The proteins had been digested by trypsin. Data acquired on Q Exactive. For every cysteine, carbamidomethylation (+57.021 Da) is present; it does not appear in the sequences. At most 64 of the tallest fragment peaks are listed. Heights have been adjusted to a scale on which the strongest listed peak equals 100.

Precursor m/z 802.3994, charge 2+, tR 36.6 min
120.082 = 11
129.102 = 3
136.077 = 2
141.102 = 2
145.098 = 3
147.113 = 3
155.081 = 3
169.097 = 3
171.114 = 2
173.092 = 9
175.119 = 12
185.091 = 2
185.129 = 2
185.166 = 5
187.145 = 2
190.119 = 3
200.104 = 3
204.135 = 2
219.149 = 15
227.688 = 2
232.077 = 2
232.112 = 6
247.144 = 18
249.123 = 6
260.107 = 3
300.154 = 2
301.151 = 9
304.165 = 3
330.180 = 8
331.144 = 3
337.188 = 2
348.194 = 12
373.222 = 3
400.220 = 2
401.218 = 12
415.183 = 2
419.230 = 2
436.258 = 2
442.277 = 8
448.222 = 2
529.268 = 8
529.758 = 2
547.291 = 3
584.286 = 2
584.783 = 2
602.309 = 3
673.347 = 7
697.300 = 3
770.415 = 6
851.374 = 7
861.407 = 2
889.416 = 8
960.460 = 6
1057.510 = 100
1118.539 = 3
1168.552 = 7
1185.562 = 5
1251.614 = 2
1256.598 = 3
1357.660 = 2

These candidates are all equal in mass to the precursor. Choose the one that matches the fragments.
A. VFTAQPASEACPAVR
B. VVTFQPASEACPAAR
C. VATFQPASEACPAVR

Selected: A, VFTAQPASEACPAVR. Per candidate, the matched b and y ions number 15 for A, 1 for B and 12 for C.

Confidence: confident, 99%
Peak identities: 120.082 is imm. F, 141.102 is int(PA-CO), 145.098 is int(TA-CO), 155.081 is int(TA-H2O), 169.097 is int(PA), 171.114 is int(AV), 173.092 is int(TA), 175.119 is y1, 200.104 is int(AQ), 219.149 is a2, 232.077 is int(AC), 247.144 is b2, 249.123 is int(FT), 301.151 is int(TAQ), 330.180 is b3-H2O, 348.194 is b3, 401.218 is b4-H2O, 419.230 is b4, 442.277 is y4, 448.222 is int(FTAQ), 529.268 is y10(2+), 547.291 is b5, 584.286 is y11-H2O(2+), 584.783 is y11-NH3(2+), 602.309 is y5, 673.347 is y6, 889.416 is y8, 960.460 is y9, 1057.510 is y10, 1168.552 is y11-NH3, 1185.562 is y11, 1256.598 is y12, 1357.660 is y13